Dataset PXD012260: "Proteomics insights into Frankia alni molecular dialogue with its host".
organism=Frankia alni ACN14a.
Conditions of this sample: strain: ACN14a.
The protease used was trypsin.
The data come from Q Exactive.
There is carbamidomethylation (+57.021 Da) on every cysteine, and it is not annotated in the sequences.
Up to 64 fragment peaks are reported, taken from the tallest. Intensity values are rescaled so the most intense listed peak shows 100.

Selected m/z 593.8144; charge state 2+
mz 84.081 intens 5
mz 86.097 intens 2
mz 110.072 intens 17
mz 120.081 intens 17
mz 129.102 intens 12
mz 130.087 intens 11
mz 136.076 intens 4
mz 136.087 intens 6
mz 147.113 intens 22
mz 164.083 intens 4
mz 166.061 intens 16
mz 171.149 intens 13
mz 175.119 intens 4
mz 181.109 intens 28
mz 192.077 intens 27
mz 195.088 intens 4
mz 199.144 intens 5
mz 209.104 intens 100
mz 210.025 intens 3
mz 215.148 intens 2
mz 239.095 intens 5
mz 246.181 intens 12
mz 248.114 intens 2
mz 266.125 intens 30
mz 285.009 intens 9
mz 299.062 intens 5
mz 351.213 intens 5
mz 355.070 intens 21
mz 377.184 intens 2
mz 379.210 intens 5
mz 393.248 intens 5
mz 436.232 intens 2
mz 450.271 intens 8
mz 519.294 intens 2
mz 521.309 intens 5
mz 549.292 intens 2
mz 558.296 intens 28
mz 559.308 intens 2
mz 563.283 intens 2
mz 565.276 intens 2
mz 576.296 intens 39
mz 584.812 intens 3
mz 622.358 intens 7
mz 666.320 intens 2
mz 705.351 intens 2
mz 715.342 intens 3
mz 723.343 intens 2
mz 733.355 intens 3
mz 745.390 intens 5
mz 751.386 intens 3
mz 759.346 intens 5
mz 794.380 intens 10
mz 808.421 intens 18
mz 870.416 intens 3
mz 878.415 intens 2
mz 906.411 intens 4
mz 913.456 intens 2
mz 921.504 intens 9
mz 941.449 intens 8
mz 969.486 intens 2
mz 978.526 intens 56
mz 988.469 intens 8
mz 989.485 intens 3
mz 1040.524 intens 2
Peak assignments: 147.113 -> y1 | 246.181 -> y2 | 393.248 -> y3 | 450.271 -> y4 | 521.309 -> y5 | 622.358 -> y6 | 808.421 -> y8 | 921.504 -> y9 | 978.526 -> y10 | 558.296 -> y11++ | 209.104 -> b2 | 266.125 -> b3 | 379.210 -> b4 | 436.232 -> b5 | 565.276 -> b6 | 666.320 -> b7 | 794.380 -> b9 | 941.449 -> b10 | 1040.524 -> b11 | 129.102 -> y1-H2O | 130.087 -> y1-NH3 | 549.292 -> y11-H2O++ | 248.114 -> b3-H2O | 181.109 -> a2 | 351.213 -> a4 | 913.456 -> a10 | 584.812 -> precursor-H2O++ | 195.088 -> internal-HG | 377.184 -> internal-TAGF | 84.081 -> Imm-K-NH3 | 86.097 -> Imm-L/I | 110.072 -> Imm-H | 120.081 -> Imm-F
What it could be:
  AHGLGETAGFVK, confident, 99%
Modifications: none | Elemental formula: C53H83N15O16 | Error: +0.0 ppm | Matched intensity: 68% | Cleavages seen: 11 of 11 | Observed mass: 1185.614 Da | Stretches of unproven order: none